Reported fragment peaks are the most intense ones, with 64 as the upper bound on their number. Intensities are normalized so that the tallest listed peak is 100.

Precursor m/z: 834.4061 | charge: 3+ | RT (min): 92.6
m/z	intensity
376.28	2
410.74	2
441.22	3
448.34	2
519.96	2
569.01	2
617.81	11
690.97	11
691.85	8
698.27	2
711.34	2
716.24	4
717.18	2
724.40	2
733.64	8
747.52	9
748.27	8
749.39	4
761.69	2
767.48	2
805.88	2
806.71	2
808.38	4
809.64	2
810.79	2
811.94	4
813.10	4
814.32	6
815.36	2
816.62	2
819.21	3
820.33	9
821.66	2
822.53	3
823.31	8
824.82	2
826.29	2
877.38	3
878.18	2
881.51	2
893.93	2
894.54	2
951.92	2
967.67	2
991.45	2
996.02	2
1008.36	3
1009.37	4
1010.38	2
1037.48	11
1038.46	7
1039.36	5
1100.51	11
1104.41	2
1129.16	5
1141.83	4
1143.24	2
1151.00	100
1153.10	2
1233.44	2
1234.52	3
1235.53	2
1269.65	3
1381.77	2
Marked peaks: y_4 441.22, y_6 +FQ 716.24, y_8 +YE 1008.36, y_13 2+ 813.10, b_5 820.33, b_6 +G 877.38, b_7 +C(cam) 1037.48, b_9 +PV 1233.44, b_10 2+ +F 690.97, b_11 2+ +L 747.52, y_6-H2O 698.27, y_6 isotope 717.18, b_7 isotope 1038.46
Candidate sequences:
  (tmt)-YLQDAGC(cam)PVFLYEFQHTPS [confident, 99%]
Elemental formula: C113[13C]4H166N25[15N]O33S; Theoretical neutral mass: 2500.1936 Da; Mass error: +1.2 ppm; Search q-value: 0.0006; Protein: Carboxylesterase 3A (Ces3a, Q63880); Protein positions: 428-446; Organism: Mus musculus; Neutral mass: 2500.196 Da

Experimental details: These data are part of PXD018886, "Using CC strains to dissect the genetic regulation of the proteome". The origin of the sample is Mus musculus. Recorded for this sample: material: liver; strain: Collaborative Cross inbred strains (mixed); mixed: 10 Collaborative Cross mice of both sexes plus pooled reference channel. Digestion: trypsin. The instrument was Orbitrap Fusion Lumos, and the fragmentation method was CID. Low-resolution MS/MS; allow 0.5 m/z on fragment masses.